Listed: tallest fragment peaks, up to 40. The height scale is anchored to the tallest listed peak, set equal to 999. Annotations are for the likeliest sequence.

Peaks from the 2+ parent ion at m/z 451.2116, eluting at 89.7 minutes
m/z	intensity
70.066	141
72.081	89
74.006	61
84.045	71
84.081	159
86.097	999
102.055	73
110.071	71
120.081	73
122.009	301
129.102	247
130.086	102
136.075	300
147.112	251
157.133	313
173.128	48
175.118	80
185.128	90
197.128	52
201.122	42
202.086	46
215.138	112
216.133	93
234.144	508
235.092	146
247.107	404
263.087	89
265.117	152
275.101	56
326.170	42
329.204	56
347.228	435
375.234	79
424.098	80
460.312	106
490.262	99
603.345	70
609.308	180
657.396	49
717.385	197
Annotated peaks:
* 84.045 = imm E-H2O
* 84.081 = imm K-NH3
* 86.097 = imm L/I
* 102.055 = a1
* 129.102 = y1-H2O
* 130.086 = y1-NH3
* 136.075 = imm Y
* 147.112 = y1
* 173.128 = internal LS-CO
* 201.122 = internal LS
* 216.133 = y2-H2O
* 234.144 = y2
* 235.092 = internal C[+45.9877]I-CO
* 263.087 = internal C[+45.9877]I
* 265.117 = a2
* 275.101 = b2-H2O
* 347.228 = y3
* 424.098 = b3-H2O
* 460.312 = y4
* 609.308 = y5
Rank 1: EYC[+45.9877]ILSK
Est. probability: 0.99
PTMs: methylthio (MMTS) blocking on C3
Theoretical neutral mass: 900.4085 Da
Mass error: +0.2 ppm
Share of listed intensity explained: 63%
Backbone bonds with an ion: 5 of 6
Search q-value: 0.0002
Species: Saccharomyces cerevisiae
Order not fixed by the main ion series: E1-Y2

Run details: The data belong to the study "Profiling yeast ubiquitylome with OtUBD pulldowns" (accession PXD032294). Material from Saccharomyces cerevisiae was analysed. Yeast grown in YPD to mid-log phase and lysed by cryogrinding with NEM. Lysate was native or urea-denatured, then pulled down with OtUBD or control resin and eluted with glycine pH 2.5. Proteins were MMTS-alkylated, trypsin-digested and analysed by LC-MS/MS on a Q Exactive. Proteins were digested with trypsin. What were the spectra measured on? Q Exactive.